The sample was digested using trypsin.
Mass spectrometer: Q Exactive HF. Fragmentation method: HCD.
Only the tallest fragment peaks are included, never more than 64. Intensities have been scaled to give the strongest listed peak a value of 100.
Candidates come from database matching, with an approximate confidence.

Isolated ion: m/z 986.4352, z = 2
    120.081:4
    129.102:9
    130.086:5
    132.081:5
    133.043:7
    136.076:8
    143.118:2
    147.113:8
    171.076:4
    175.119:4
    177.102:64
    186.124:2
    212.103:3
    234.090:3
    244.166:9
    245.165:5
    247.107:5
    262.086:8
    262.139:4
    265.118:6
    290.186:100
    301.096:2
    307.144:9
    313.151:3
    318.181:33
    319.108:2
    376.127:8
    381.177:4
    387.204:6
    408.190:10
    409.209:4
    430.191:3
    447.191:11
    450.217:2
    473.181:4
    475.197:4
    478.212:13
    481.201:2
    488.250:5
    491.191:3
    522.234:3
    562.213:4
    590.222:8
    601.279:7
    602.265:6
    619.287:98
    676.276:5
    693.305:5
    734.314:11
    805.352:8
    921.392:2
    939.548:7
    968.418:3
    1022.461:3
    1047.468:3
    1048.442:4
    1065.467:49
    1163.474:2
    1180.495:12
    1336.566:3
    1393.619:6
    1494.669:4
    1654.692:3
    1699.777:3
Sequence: [+57.0215]-FLC[+57.0215]TGGVDPYADPNTC[+57.0215]K (75%)
Matched peaks:
mz,ion
147.113,y1
307.144,y2
408.190,y3
522.234,y4
619.287,y5
734.314,y6
805.352,y7
968.418,y8
1065.467,y9
1180.495,y10
1654.692,y15
318.181,b2
478.212,b3
693.305,b6
129.102,y1-H2O
130.086,y1-NH3
601.279,y5-H2O
602.265,y5-NH3
1048.442,y9-NH3
1163.474,y10-NH3
177.102,a1
290.186,a2
450.217,a3
212.103,PN internal
234.090,C[+57.0215]T-CO internal
262.086,C[+57.0215]T internal
301.096,C[+57.0215]TG-H2O internal
313.151,PNT internal
319.108,C[+57.0215]TG internal
376.127,NTC[+57.0215] internal
447.191,DPYA internal
473.181,PNTC[+57.0215] internal
120.081,imm. F
133.043,imm. C(cam)
136.076,imm. Y